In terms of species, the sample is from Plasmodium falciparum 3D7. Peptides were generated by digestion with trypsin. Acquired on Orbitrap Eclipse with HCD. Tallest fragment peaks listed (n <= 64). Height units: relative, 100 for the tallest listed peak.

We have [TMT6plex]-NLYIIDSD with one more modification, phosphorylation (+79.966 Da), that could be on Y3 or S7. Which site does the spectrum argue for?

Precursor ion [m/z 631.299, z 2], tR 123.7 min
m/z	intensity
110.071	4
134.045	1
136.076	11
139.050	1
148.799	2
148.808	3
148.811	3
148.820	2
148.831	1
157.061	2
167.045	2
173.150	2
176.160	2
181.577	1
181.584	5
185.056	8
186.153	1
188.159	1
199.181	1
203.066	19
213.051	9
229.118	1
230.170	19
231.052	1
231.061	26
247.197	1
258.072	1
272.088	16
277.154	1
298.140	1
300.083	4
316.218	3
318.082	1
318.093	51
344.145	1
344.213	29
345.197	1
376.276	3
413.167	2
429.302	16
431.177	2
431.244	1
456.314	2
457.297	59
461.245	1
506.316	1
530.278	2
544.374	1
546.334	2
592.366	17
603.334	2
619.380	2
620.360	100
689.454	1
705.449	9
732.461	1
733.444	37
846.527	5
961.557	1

Judged by b3 at 620.360, b4 at 733.444 and b5 at 846.527, the fit is to S7 and not to Y3. Site: S7. Peptide: [TMT6plex]-NLYIIDS[Phospho]D.

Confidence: 0.99
Peak assignments: 134.045 y1, 136.076 imm Y, 203.066 y2-98, 229.118 ID internal, 230.170 cleaved tag, 277.154 LY internal, 316.218 a1, 318.093 y3-98, 344.213 b1, 429.302 a2, 431.177 y4-98, 457.297 b2, 592.366 a3, 603.334 b3-17, 620.360 b3, 705.449 a4, 733.444 b4, 846.527 b5, 961.557 b6